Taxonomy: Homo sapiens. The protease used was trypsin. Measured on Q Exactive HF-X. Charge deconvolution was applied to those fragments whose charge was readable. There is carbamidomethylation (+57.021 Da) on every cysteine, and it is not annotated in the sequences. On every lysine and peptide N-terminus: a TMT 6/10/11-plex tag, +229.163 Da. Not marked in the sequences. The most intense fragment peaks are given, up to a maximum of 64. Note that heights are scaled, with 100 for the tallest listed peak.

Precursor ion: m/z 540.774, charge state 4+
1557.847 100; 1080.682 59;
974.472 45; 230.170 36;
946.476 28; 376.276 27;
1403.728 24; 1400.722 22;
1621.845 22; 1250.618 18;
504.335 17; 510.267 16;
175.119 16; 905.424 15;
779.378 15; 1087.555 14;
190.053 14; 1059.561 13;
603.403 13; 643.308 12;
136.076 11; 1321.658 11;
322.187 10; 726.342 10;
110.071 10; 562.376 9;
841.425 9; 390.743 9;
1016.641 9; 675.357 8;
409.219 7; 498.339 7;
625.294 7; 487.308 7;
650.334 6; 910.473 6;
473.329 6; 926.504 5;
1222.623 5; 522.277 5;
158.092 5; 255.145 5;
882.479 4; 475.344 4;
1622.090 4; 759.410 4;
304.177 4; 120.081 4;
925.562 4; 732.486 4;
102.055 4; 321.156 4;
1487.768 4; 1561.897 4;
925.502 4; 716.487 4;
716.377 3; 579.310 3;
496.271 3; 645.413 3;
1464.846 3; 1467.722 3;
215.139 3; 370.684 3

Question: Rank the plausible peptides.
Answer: HEM[Oxidation]PPHIYAITDTAYR
Probability correct: 99%

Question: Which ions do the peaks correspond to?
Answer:
102.06,imm(E)
110.07,imm(H)
136.08,imm(Y)
158.09,y1-NH3
175.12,y1
230.17,whole tag
321.16,y2-NH3
370.68,b4++
409.22,y3
496.27,b2
510.27,y4
579.31,b3-CH4SO
625.29,y5
643.31,b3
726.34,y6
910.47,b6-CH4SO
946.48,a6
974.47,b6
1059.56,a7
1087.56,b7
1222.62,a8
1250.62,b8
1321.66,b9

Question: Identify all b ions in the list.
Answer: b2, b3, b4, b6, b7, b8 and b9.

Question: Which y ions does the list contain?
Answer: y1, y3, y4, y5 and y6.

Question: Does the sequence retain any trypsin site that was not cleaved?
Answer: Zero missed sites.